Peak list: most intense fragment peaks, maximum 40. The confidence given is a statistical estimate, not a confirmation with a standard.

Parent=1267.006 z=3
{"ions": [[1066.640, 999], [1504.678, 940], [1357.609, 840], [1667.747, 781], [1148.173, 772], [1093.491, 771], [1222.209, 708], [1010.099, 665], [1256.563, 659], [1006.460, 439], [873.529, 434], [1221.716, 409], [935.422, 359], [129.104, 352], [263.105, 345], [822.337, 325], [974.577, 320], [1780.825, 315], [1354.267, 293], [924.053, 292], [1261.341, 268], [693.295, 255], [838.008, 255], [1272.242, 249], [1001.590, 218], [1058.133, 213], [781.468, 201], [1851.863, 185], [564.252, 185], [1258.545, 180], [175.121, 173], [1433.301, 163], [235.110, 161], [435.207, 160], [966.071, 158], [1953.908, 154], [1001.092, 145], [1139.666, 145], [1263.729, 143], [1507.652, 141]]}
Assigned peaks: 175.121 is y1 | 435.207 is y3 | 564.252 is y4 | 693.295 is y5 | 822.337 is y6 | 935.422 is y7 | 1006.460 is y8 | 1093.491 is y9 | 1256.563 is y10 | 1357.609 is y11 | 1504.678 is y12 | 1667.747 is y13 | 1780.825 is y14 | 1851.863 is y15 | 263.105 is b2 | 781.468 is b13++ | 838.008 is b14++ | 873.529 is b15++ | 924.053 is b16++ | 974.577 is b17++ | 1010.099 is b18++ | 1066.640 is b19++ | 1148.173 is b20++ | 1221.716 is b21++ | 1272.242 is b22++ | 966.071 is b17-NH3++ | 1001.092 is b18-H2O++ | 1001.590 is b18-NH3++ | 1058.133 is b19-NH3++ | 1139.666 is b20-NH3++ | 1263.729 is b22-NH3++ | 235.110 is a2 | 1261.341 is precursor-NH3+++ | 1222.209 is b21++ M+1
Possible identities:
1. DFLKGNIKKELFKLATTALYFTYSALEEEMER (0.99)
Bond coverage: 19 of 31
From protein: Heme oxygenase 2 (HMOX2, P30519)
Residues: 56-87
Neutral mass: 3797.996 Da
Order not shown by the fragments: D1-F2, L3-K13, M30-E31

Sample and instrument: Source organism: Homo sapiens. Digested with trypsin. Tandem mass spectra were obtained by HCD.